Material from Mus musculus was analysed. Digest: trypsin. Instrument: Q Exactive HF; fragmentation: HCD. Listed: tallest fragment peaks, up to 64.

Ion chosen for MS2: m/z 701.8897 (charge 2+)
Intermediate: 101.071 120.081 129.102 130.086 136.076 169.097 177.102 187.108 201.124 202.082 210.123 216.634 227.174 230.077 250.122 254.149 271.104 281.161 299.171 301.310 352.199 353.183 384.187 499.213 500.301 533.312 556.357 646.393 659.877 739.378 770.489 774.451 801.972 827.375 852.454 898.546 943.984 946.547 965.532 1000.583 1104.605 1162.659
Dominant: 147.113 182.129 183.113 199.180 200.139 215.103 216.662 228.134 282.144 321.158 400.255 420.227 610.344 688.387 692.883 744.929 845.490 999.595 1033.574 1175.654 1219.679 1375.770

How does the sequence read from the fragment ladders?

A precursor at m/z 701.8897 with charge 2+ means a neutral mass of 1401.765 Da.

y-ion ladder, read starting at the C-terminus, from H2O plus a proton (19.018):
y1 147.113: +128.095 = K
y2 250.122: +103.009 = C
y3 321.158: +71.036 = A
y4 420.227: +99.069 = V
y5 533.312: +113.085 = L/I
y6 646.393: +113.081 = L/I
y7 774.451: +128.058 = Q
y8 845.490: +71.039 = A
y9 946.547: +101.057 = T
y10 1033.574: +87.027 = S
y11 1104.605: +71.031 = A
y12 1175.654: +71.049 = A
Step from the final y ion to the whole peptide (MH+): 227.12 = a gap, perhaps L/I + N, or Q + V

b ions: N-terminus first, starting mass one proton (1.007):
b2 228.134: +227.127 = a gap, perhaps A + R, or L/I + N, or Q + V
b3 299.171: +71.037 = A

Together the steps give [227.127]AASTAQLLVACK, with each open stretch written as its mass. I and L are not distinguished.

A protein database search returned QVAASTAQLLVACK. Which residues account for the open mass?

227.127: QV, 227.127 by calculation
Peptide mass: 1401.765 Da (calculated).

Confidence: 0.99
Ions assigned:
* 200.139 = a2
* 1175.654 = y12
* 282.144 = b3-NH3
* 1033.574 = y10
* 692.883 = p-H2O++
* 321.158 = y3
* 199.180 = int. LL-CO
* 845.490 = y8
* 228.134 = b2
* 147.113 = y1
* 420.227 = y4
* 129.102 = y1-H2O
* 946.547 = y9
* 210.123 = b2-H2O
* 1104.605 = y11
* 533.312 = y5
* 227.174 = int. LL
* 299.171 = b3
* 130.086 = y1-NH3
* 250.122 = y2
* 774.451 = y7
* 281.161 = b3-H2O
* 353.183 = b4-NH3
* 646.393 = y6
* 739.378 = b8-H2O
* 852.454 = b9-H2O
* 352.199 = b4-H2O
* 101.071 = a1
* 965.532 = b10-H2O